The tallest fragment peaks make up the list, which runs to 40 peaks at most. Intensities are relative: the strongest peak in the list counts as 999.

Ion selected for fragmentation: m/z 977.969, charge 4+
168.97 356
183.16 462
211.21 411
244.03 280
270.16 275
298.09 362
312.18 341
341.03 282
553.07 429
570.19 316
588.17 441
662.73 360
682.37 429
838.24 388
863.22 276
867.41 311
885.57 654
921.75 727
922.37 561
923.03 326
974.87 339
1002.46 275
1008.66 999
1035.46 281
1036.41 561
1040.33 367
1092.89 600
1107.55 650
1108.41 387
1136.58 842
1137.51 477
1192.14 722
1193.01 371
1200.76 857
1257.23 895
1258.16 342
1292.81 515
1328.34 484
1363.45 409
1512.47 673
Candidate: QDAGSEPVTPASLAALQSDVQPVGHDYVEEVRNDEGK with an M+1 precursor
Certainty: 0.90
Mods: none
Molecular formula: C165H259N47O63
Bond coverage: 9 of 36
From protein: Zinc finger RNA-binding protein (Zfr, O88532)
Residues whose order the peaks leave open: Q1-D2, A3-E6, P7-T9, P10-L13, D19-K37
Labelled peaks:
168.97 356 n/a
183.16 462 n/a
211.21 411 n/a
244.03 280 b2
270.16 275 n/a
298.09 362 n/a
312.18 341 n/a
341.03 282 n/a
553.07 429 n/a
570.19 316 b6-H2O
588.17 441 b6
662.73 360 n/a
682.37 429 n/a
838.24 388 n/a
863.22 276 n/a
867.41 311 b9-H2O
885.57 654 b9
921.75 727 n/a
922.37 561 n/a
923.03 326 n/a
974.87 339 n/a
1002.46 275 y28-H2O+++
1008.66 999 y28+++
1035.46 281 y18++ or b11-H2O
1036.41 561 n/a
1040.33 367 n/a
1092.89 600 y19++
1107.55 650 n/a
1108.41 387 n/a
1136.58 842 y20++
1137.51 477 n/a
1192.14 722 n/a
1193.01 371 n/a
1200.76 857 y21++
1257.23 895 y22++
1258.16 342 n/a
1292.81 515 y23++
1328.34 484 y24++
1363.45 409 n/a
1512.47 673 y28++

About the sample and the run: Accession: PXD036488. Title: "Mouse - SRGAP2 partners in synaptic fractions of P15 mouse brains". The specimen is from Mus musculus. Experimental condition: strain: Swiss; material: brain synaptic membrane fraction; time: postnatal day 15; extract: co-immunoprecipitation, on-bead tryptic digest. The proteins underwent trypsin digestion. Note that the data were acquired on Orbitrap Fusion with HCD fragmentation. Expect fragment mass errors of up to 0.5 m/z.